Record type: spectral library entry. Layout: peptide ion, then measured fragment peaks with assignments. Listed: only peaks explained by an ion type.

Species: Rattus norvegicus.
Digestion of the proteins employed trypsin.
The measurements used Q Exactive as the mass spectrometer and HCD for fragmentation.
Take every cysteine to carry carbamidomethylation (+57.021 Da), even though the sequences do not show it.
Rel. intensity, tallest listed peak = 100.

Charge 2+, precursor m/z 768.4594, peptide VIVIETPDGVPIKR
<213.160, 100> [b2] <881.520, 89> [y8] <185.165, 67> [a2] <1111.609, 65> [y10] <312.229, 64> [b3] <982.569, 51> [y9] <175.119, 43> [y1] <1224.696, 35> [y11]
<669.440, 30> [y6] <1323.755, 22> [y12] <513.350, 22> [y4]
Chance of being right: 0.99

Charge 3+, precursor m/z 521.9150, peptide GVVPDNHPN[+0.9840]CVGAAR
<845.396, 100> [y8] <175.119, 96> [y1] <157.097, 53> [b2] <654.791, 26> [y12++] <633.320, 23> [y6] <374.217, 20> [y4] <748.345, 12> [y7] <256.165, 11> [b3]
<157.110, 10> [y1-H2O]
Chance of being right: 0.98

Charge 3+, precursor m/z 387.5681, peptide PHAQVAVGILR
<175.119, 100> [y1] <458.307, 91> [y4] <557.380, 58> [y5] <434.214, 48> [b4] <299.171, 43> [AQV internal] <428.250, 39> [b9-H2O++] <533.284, 39> [b5] <235.119, 33> [b2]
<158.092, 27> [y1-NH3] <604.321, 26> [b6] <288.203, 26> [y2] <271.177, 25> [y2-NH3] <384.260, 13> [y3-NH3] <628.408, 11> [y6] <270.181, 10> [VAV internal] <401.289, 7> [y3]
<516.254, 7> [b5-NH3] <176.120, 6> [y1 isotope]
Chance of being right: 0.99